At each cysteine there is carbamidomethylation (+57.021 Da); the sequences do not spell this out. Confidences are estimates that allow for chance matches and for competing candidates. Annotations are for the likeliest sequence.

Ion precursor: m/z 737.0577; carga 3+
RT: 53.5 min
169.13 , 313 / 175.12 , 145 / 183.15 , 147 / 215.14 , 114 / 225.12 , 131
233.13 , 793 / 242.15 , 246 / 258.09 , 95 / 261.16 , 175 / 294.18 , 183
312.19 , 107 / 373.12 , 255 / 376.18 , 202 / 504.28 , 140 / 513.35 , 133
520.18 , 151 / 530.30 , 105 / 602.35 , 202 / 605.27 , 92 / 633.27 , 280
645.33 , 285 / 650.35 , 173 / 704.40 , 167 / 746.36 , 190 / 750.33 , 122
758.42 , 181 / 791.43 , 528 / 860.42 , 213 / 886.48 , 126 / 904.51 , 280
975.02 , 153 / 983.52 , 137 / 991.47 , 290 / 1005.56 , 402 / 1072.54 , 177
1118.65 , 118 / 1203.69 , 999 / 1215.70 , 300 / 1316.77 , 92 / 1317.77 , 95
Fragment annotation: 513.35 y4 | 1203.69 y10 | 602.35 y10^2+ | 1316.77 y11 +I | 975.02 y16^2+ | 294.18 b3-CH4SO | 233.13 a2 | 373.12 int(PCD) | 376.18 int(DFL) | 520.18 int(PCDF) | 633.27 int(PCDFL) | 746.36 int(PCDFLI) | 1317.77 y11 13C
Ranked matches:
- M(ox)IPCDFLIPVQTQHPIRK: 60%
- something unlisted: 40%

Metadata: This sample is of Mus musculus origin. Protease for the digest: trypsin. The instrument was Q Exactive HF, and the fragmentation method was HCD.